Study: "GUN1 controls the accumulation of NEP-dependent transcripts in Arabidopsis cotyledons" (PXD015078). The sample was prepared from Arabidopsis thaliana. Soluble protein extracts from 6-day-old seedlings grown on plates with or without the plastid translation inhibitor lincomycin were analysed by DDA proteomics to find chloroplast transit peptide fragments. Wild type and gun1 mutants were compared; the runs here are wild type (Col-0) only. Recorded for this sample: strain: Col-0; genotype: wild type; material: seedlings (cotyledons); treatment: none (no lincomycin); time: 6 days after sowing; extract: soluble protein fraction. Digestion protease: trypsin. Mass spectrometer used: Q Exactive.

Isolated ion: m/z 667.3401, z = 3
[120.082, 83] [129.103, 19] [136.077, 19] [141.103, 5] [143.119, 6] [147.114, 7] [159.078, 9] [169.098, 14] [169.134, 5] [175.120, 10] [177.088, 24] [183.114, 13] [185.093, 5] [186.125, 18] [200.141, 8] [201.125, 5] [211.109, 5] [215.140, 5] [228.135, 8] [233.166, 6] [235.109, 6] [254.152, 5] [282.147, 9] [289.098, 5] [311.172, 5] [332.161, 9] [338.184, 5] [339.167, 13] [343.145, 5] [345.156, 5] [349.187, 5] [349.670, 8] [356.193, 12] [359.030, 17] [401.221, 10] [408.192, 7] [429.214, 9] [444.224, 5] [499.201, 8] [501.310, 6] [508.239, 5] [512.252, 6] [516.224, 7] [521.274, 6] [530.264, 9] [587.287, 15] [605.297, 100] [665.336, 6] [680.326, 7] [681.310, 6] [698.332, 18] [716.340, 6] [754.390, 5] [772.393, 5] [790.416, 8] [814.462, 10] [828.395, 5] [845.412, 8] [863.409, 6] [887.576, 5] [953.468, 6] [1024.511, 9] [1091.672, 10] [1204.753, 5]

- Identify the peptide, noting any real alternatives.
  1. QVQC[Carbamidomethyl]ISFIAYK[Carbamidomethyl]PPSFTG, 0.90

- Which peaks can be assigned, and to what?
    120.082 immonium F
  136.077 immonium Y
  159.078 y2-H2O
  177.088 y2
  183.114 internal IS-H2O
  185.093 internal PS
  200.141 a2
  201.125 internal IS
  211.109 b2-NH3
  228.135 b2
  235.109 internal SF
  282.147 internal PPS
  289.098 internal QC[Carbamidomethyl]
  332.161 internal PSF
  338.184 b3-H2O
  339.167 b3-NH3
  349.187 internal YK[Carbamidomethyl]
  356.193 b3
  429.214 internal PPSF
  499.201 b4-NH3
  508.239 y5
  516.224 b4
  530.264 internal PPSFT
  587.287 y6-H2O
  605.297 y6
  698.332 b6-H2O
  716.340 b6
  772.393 y7-H2O
  790.416 y7
  863.409 b7
  953.468 y8
  1024.511 y9

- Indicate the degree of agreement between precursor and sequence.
  By calculation the m/z is 667.3364, which means an error of +5.6 ppm.

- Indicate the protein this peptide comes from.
  Ribulose bisphosphate carboxylase small subunit 1A, chloroplastic (RBCS-1A, P10795), residues 164 to 180.

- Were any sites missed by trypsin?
  It has none.

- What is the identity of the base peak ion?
  You are looking at y6 at m/z 605.297, which corresponds to the last 6 residues (PPSFTG), charge 1+.